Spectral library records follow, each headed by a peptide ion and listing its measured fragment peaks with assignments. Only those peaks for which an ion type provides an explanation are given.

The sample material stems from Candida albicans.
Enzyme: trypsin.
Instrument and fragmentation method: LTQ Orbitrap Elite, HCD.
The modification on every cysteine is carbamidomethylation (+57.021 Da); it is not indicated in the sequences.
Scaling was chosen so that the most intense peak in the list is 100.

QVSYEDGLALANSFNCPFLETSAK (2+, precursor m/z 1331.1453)
892.480 (100) = y8+;
136.077 (98) = imm. Y;
1585.735 (62) = y14+;
406.231 (58) = y4+;
200.140 (46) = a2+;
129.103 (43) = y1-H2O+;
535.274 (41) = y5+;
297.158 (37) = b3-H2O+;
1052.508 (35) = y9+;
1514.692 (34) = y13+;
1769.853 (34) = y16+;
228.135 (33) = b2+;
245.129 (32) = internal PF;
945.438 (31) = b9-H2O+;
648.359 (29) = y6+;
101.072 (29) = a1+;
305.183 (27) = y3+;
147.114 (26) = y1+;
874.401 (24) = b8-H2O+;
120.081 (24) = imm. F;
1400.658 (22) = y12+;
186.089 (19) = internal AN;
358.212 (17) = internal PFL;
187.109 (17) = internal VS;
218.150 (16) = y2+;
171.114 (14) = internal GL
Certainty: probable, 90%

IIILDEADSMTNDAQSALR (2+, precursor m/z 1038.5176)
227.177 (100) = b2+;
199.182 (65) = a2+;
975.503 (33) = y9+;
340.263 (30) = b3+;
1379.645 (27) = y13+;
175.120 (27) = y1+;
645.370 (26) = y6+;
1308.593 (25) = y12+;
1193.566 (25) = y11+;
1623.697 (24) = y15+;
1736.753 (17) = y16+;
342.203 (17) = internal ILD;
1106.535 (17) = y10+;
874.436 (15) = y8+;
1508.658 (15) = y14+;
358.165 (15) = internal LDE;
101.072 (11) = imm. Q;
446.277 (10) = y4+;
471.251 (10) = internal ILDE
Certainty: probable, 90%

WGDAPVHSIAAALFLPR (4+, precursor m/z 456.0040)
120.082 (100) = imm. F;
532.327 (61) = y4+;
272.173 (47) = y2+;
159.092 (46) = imm. W;
175.120 (33) = y1+;
385.258 (30) = y3+;
255.147 (26) = y2-NH3+;
233.167 (19) = internal LF-CO;
110.072 (17) = imm. H;
645.414 (9) = y5+;
158.094 (8) = y1-NH3+;
517.758 (5) = b10++;
261.161 (5) = internal LF;
1105.538 (4) = b11+;
1034.506 (4) = b10+;
605.344 (4) = internal PVHSIA;
421.221 (4) = internal PVHS;
112.088 (4) = imm. R-NH3;
1177.588 (4) = b12+ iso1;
425.695 (3) = b8++;
359.139 (3) = b3+;
368.233 (3) = y3-NH3+;
553.279 (3) = b11++;
1176.581 (3) = b12+;
201.124 (3) = internal SI
Certainty: confident, 99%

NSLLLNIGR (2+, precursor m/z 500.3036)
685.439 (100) = y6+;
572.355 (93) = y5+;
315.168 (42) = b3+;
459.270 (39) = y4+;
202.083 (38) = b2+;
174.088 (38) = a2+;
798.524 (37) = y7+;
175.120 (23) = y1+;
297.158 (23) = b3-H2O+;
228.136 (18) = internal LN;
199.182 (15) = internal LL-CO;
232.142 (12) = y2+;
341.221 (12) = internal LLN;
201.125 (11) = internal SL;
184.073 (11) = b2-H2O+;
298.138 (11) = b3-NH3+;
173.129 (10) = internal SL-CO;
183.114 (10) = internal SL-H2O;
227.176 (9) = internal LL;
345.228 (9) = y3+;
200.140 (8) = internal LN-CO;
158.093 (8) = y1-NH3+;
215.117 (7) = y2-NH3+;
442.244 (6) = y4-NH3+;
287.173 (5) = a3+;
885.553 (5) = y8+;
328.200 (5) = y3-NH3+
Certainty: confident, 99%